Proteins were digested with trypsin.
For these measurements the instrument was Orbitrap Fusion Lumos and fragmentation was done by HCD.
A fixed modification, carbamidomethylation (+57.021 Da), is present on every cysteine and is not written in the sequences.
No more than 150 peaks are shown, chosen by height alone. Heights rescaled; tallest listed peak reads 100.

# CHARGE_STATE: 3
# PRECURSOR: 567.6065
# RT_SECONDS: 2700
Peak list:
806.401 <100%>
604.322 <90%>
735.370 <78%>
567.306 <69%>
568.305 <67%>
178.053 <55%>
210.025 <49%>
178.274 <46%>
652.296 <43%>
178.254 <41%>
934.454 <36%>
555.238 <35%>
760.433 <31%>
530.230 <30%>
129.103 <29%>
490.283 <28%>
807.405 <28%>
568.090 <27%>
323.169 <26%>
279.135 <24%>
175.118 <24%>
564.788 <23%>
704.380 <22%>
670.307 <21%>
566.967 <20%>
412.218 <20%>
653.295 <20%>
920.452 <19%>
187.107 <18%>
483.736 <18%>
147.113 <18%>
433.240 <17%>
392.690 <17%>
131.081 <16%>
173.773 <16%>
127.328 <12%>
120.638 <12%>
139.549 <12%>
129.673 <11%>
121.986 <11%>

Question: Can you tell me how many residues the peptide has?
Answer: The peptide is 15 residues long.

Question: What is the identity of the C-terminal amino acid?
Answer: R (arginine).

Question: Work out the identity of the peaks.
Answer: y7 (806.401); y5 (604.322); y6 (735.370); b6-H2O (652.296); y8 (934.454); b5-H2O (555.238); y4 (490.283); y7 iso1 (807.405); y1 (175.118); y10++ (564.788); b6 (670.307); internal KADP (412.218); b6-H2O iso1 (653.295); b9++ (483.736)

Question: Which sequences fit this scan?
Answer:
1. EEKADPPQAMNALMR: confident

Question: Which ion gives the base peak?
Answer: The peak at m/z 806.401 is the ion y7, which here means the last 7 residues (AMNALMR), charge 1+.

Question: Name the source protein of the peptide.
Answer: Interleukin enhancer-binding factor 3 (Ilf3, Q9Z1X4), residues 394 to 408.